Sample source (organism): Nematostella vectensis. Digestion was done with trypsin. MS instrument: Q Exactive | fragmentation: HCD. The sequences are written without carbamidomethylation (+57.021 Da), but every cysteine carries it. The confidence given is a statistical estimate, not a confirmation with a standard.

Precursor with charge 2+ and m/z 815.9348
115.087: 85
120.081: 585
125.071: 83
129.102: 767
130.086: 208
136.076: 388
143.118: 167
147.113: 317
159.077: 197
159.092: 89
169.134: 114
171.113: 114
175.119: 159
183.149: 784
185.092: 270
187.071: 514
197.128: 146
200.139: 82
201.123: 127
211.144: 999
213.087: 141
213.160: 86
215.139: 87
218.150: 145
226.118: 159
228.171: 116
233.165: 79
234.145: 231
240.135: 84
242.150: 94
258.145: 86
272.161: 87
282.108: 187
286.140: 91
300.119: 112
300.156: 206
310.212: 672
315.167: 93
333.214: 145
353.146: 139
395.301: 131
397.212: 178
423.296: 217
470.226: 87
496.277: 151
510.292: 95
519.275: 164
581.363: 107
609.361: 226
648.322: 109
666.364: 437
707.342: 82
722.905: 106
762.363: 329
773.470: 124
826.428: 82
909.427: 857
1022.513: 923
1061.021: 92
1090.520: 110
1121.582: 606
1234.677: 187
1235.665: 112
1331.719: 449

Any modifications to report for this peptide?
Negative.

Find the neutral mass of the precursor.
1629.855 Da [(m/z − 1.00728) × 2].

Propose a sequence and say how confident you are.
GELPLVIFNEGEVSK [0.99]

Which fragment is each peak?
120.081  imm F
129.102  y1-H2O
130.086  y1-NH3
147.113  y1
159.077  a2
183.149  int LP-CO
187.071  b2
211.144  int LP
213.160  int LV
234.145  y2
272.161  a3
286.140  int GEV
300.156  b3
310.212  int PLV
333.214  y3
397.212  b4
423.296  int LPLV
510.292  b5
519.275  y5
581.363  a6
609.361  b6
648.322  y6
666.364  y12 2+
722.905  y13 2+
762.363  y7
909.427  y8
1022.513  y9
1121.582  y10
1234.677  y11
1331.719  y12